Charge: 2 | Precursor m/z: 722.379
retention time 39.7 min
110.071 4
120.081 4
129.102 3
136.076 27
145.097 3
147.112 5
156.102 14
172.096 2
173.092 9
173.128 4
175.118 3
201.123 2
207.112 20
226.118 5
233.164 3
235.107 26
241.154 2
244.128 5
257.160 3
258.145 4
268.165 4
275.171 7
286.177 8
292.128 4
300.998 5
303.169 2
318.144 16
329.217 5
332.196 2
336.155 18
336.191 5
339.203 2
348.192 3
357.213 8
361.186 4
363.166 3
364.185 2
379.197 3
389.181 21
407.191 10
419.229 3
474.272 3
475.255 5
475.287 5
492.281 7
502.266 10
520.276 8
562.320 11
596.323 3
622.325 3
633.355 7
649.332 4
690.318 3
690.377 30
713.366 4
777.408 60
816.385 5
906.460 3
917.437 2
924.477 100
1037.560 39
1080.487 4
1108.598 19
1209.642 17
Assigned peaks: y1 (147.112), y2 (275.171), y3 (475.287), y4 (562.320), y5 (633.355), y6 (690.377), y7 (777.408), y8 (924.477), y9 (1037.560), y10 (1108.598), y11 (1209.642), b2 (235.107), b3 (336.155), b4 (407.191), b5 (520.276), y1-H2O (129.102), y2-H2O (257.160), y2-NH3 (258.145), y8-H2O (906.460), y11-H2O++ (596.323), b3-H2O (318.144), b4-H2O (389.181), b5-H2O (502.266), a2 (207.112), a4 (379.197), a5 (492.281), precursor-H2O++ (713.366), AT-CO internal (145.097), AT internal (173.092), ATA-H2O internal (226.118), ATA internal (244.128), TAL-H2O internal (268.165), TAL internal (286.177), FSG internal (292.128), ALF internal (332.196), LFS internal (348.192), ATAL internal (357.213), FSGA internal (363.166), ALFS internal (419.229), immonium F (120.081), immonium Y (136.076)
Candidates:
- YATALFSGASK[Lactyl]QK (prob. 90%)
Intensity explained: 86%
Cleavages seen: 11 of 12
Neutral mass: 1442.743 Da
Order not shown by the fragments: Y1-A2

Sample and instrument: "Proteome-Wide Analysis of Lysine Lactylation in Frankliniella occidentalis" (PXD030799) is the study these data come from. The sample was sourced from Frankliniella sp. BIOUG14947-G11. Sample details: material: whole insect; extract: anti-lactyllysine immunoaffinity enrichment. Proteolysis was carried out with trypsin. Tandem mass spectra were obtained on Q Exactive HF by means of HCD fragmentation.